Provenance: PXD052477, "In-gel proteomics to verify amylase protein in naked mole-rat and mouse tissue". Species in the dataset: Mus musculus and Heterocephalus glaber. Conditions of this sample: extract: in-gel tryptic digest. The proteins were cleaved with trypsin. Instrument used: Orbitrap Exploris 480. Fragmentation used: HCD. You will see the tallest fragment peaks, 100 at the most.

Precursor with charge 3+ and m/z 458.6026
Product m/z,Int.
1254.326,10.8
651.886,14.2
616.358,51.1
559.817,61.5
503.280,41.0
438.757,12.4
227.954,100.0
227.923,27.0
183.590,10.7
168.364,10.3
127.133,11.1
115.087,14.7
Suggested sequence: AALLELW[+3.9949]ELRR 80%; else another sequence or form 20%
Identified fragments: 438.76 is y6++, 503.28 is y7++, 559.82 is y8++, 616.36 is y9++, 651.89 is y10++, 115.09 is a2